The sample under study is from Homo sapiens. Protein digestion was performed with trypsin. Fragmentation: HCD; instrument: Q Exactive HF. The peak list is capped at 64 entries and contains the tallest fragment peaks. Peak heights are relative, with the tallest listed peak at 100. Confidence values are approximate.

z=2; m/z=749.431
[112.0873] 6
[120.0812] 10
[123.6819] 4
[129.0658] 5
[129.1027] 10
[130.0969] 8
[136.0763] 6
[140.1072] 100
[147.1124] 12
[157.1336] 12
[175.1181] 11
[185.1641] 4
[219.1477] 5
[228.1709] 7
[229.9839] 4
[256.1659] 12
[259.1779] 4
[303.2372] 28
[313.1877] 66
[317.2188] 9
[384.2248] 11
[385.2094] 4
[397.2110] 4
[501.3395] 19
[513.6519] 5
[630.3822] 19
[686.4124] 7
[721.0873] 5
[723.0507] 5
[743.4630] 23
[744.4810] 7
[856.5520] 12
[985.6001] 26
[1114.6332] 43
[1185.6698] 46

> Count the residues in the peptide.
13 residues.

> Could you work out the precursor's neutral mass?
Using (m/z − 1.00728) × 2, the mass is 1496.847 Da.

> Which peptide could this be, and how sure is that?
GAK[+56.0262]AEEILEK[+56.0262]GLK (strong, 90%)

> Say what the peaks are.
147.1124 → y1
317.2188 → y3
501.3395 → y4
630.3822 → y5
743.4630 → y6
856.5520 → y7
985.6001 → y8
1114.6332 → y9
1185.6698 → y10
129.0658 → b2
313.1877 → b3
384.2248 → b4
129.1027 → y1-H2O
228.1709 → AK[+56.0262]-CO internal
256.1659 → AK[+56.0262] internal
385.2094 → K[+56.0262]AE internal

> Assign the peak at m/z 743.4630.
That peak, m/z 743.4630, is y6: the last 6 residues (LEKGLK), charge 1+.

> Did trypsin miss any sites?
No missed cleavages.

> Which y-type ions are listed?
y1, y3, y4, y5, y6, y7, y8, y9 and y10.